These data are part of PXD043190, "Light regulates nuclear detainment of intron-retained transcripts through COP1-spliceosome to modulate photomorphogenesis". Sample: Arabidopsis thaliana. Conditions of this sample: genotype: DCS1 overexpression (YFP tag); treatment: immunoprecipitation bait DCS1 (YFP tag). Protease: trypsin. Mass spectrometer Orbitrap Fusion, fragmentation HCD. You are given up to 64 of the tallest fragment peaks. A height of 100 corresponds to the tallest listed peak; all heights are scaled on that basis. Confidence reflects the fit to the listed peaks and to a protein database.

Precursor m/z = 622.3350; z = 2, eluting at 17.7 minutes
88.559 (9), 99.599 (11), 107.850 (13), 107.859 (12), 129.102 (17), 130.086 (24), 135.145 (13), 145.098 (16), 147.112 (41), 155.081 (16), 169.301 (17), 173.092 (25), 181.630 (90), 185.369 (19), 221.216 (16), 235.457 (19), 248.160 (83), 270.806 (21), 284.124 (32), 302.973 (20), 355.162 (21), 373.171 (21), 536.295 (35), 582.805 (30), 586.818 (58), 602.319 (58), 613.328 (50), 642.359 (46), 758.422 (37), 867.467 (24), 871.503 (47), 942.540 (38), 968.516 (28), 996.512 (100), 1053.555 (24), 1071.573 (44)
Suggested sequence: ATEALRPGAETK
Certainty: very strong, 99%
PTMs: none
Monoisotopic mass: 1242.6568 Da
Error: -1.1 ppm
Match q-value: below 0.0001
Precursor neutral mass: 1242.655 Da
Residues whose order the peaks leave open: P7-A9
Peak labels: 129.102: y1-H2O; 130.086: y1-NH3; 145.098: a2; 147.112: y1; 155.081: b2-H2O; 173.092: b2; 248.160: y2; 284.124: b3-H2O; 355.162: b4-H2O; 373.171: b4; 536.295: y10(2+); 586.818: y11(2+); 602.319: y6; 613.328: p-H2O(2+); 642.359: b6; 758.422: y7; 867.467: b9; 871.503: y8; 942.540: y9; 968.516: a10; 996.512: b10; 1053.555: y10-H2O; 1071.573: y10